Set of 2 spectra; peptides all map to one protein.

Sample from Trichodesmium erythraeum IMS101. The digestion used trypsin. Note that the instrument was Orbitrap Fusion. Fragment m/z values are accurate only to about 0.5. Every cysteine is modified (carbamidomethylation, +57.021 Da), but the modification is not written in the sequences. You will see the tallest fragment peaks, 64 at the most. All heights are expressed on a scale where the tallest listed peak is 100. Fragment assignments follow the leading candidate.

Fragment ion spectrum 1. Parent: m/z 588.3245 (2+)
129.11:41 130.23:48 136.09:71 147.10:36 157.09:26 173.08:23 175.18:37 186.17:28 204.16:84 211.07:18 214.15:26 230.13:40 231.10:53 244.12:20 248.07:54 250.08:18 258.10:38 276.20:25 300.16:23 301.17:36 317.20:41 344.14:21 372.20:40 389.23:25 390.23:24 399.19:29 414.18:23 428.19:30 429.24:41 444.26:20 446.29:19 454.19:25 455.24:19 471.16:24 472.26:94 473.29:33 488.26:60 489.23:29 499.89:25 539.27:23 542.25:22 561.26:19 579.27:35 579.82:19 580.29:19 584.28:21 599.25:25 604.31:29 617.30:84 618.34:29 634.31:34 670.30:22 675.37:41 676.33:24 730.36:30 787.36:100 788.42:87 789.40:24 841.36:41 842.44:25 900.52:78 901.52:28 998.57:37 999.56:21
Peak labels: [(147.10, "y1"), (204.16, "y2"), (317.20, "y3"), (488.26, "y5"), (617.30, "y6"), (730.36, "y7"), (787.36, "y8"), (900.52, "y9"), (276.20, "b2"), (389.23, "b3"), (446.29, "b4"), (129.11, "y1-H2O"), (186.17, "y2-H2O"), (414.18, "y4-NH3"), (599.25, "y6-H2O"), (258.10, "b2-H2O"), (372.20, "b3-NH3"), (428.19, "b4-H2O"), (429.24, "b4-NH3"), (542.25, "b5-NH3"), (670.30, "b6-H2O"), (841.36, "b8-H2O"), (248.07, "a2"), (300.16, "y3-NH3 or y6-H2O++"), (579.27, "parent-H2O++"), (618.34, "y6 13C"), (901.52, "y9 13C")]
Plausible peptides:
1) QFLGIEGNIGK: 99%

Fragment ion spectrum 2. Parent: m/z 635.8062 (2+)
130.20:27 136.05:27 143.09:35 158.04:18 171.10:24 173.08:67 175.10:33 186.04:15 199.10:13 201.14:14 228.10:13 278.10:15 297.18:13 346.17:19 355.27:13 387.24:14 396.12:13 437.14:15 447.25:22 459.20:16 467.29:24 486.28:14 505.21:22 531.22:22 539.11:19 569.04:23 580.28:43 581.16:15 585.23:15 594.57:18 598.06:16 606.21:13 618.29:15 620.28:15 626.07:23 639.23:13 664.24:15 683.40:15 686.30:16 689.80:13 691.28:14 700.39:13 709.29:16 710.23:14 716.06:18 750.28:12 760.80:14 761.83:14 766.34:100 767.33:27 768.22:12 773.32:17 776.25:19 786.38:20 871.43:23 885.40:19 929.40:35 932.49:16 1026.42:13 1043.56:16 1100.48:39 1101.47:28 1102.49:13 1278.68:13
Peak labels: [(175.10, "y1"), (467.29, "y3"), (580.28, "y4"), (709.29, "y5"), (355.27, "y5++"), (766.34, "y6"), (929.40, "y7"), (1043.56, "y8"), (1100.48, "y9"), (171.10, "b2"), (228.10, "b3"), (505.21, "b5"), (691.28, "b7"), (158.04, "y1-NH3"), (1026.42, "y8-NH3"), (786.38, "b8-H2O"), (143.09, "a2"), (136.05, "immonium Y"), (581.16, "y4 13C"), (767.33, "y6 13C"), (1101.47, "y9 13C")]
Plausible peptides:
1) AVGNYGEIYER: 99%

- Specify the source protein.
  Na-Ca exchanger/integrin-beta4 (Tery_4754, Q10VL5).